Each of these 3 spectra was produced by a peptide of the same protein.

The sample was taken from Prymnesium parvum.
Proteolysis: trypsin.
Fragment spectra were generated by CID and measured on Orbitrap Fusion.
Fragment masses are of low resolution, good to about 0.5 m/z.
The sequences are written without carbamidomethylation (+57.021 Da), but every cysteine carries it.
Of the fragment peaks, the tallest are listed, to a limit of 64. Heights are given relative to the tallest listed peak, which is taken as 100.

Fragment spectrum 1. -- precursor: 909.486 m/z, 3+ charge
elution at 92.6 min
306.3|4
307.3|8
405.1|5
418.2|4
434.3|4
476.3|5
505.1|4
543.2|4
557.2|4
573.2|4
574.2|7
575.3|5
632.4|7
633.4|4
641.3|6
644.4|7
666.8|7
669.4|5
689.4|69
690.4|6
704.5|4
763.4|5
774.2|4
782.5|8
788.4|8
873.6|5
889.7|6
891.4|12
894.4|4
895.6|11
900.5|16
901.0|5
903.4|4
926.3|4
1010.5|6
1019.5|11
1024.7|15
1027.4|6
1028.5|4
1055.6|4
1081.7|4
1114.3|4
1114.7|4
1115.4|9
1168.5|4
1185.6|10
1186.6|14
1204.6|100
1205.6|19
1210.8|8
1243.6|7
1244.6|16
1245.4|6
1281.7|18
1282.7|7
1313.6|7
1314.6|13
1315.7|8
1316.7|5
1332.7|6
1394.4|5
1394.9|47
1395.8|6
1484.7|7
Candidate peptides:
#1 LRENGVLLEGSLLKPSMTVPGVECK | 99%
Fragment annotation:
307.3: y2
418.2: y3-H2O
574.2: y5-H2O
632.4: b12-H2O^2
666.8: y12^2
669.4: b6
689.4: y6
690.4: y6+i
782.5: b7
788.4: y7
895.6: b8
1019.5: b19^2
1024.7: b9
1081.7: b10
1186.6: y11-H2O
1204.6: y11
1205.6: y11+i
1210.8: b23^2
1281.7: b12
1282.7: b12+i
1332.7: y12
1394.9: b13
1395.8: b13+i

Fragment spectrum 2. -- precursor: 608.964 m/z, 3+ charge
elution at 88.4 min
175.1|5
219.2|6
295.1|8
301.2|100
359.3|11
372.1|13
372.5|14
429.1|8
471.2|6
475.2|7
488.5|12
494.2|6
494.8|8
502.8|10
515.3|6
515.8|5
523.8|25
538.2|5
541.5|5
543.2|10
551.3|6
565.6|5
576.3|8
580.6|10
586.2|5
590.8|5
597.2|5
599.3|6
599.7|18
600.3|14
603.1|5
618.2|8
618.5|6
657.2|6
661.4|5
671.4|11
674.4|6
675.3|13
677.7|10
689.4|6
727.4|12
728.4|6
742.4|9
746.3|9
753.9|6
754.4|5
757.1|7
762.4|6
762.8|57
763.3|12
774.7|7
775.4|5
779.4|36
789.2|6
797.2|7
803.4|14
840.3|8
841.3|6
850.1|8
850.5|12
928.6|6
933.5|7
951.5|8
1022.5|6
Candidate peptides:
#1 YMEELIATANAM[Oxidation]VAPGK | 99%
Fragment annotation:
295.1: b2
301.2: y3
372.5: y4
471.2: y5
488.5: y10^2
502.8: b9-H2O^2
523.8: y11^2
580.6: y12^2
600.3: y6-H2O
618.5: y6
671.4: y7-H2O
677.7: b12^2
689.4: y7
727.4: b13^2
762.8: b14^2
779.4: b6
803.4: y8
840.3: b16^2
850.5: b7
951.5: b8
1022.5: b9

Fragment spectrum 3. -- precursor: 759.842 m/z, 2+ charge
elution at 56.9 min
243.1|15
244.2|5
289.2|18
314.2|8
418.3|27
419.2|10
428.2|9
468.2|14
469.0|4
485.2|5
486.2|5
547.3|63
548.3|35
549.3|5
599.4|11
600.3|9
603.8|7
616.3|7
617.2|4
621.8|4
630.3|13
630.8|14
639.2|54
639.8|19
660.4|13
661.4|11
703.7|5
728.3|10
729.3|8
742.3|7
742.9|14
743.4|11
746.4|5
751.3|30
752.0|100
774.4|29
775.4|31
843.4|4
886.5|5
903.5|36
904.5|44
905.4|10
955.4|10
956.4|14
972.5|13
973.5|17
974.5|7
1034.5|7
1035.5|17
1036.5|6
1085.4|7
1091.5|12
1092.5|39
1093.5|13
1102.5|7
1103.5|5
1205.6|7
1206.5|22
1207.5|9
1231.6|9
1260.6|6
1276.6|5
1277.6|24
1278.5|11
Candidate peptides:
#1 LEANGMENIEENR | 99%
Fragment annotation:
243.1: b2
289.2: y2
314.2: b3
418.3: y3
419.2: y3+i
428.2: b4
468.2: b5-NH3
469.0: b5-NH3+i
485.2: b5
547.3: y4
599.4: b6-NH3
616.3: b6
639.2: y11^2
660.4: y5
728.3: b7-NH3
774.4: y6
886.5: y7-NH3
903.5: y7
955.4: b9-NH3
972.5: b9
1034.5: y8
1091.5: y9
1205.6: y10
1276.6: y11

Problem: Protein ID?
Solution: Fructose-bisphosphate aldolase (AB1Y20_009812, A0AB34K5M0).

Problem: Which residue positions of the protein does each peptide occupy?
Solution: YMEELIATANAMVAPGK (43-59), LEANGMENIEENR (75-87), LRENGVLLEGSLLKPSMTVPGVECK (250-274).

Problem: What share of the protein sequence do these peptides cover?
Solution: 55 out of 395 residues (14%).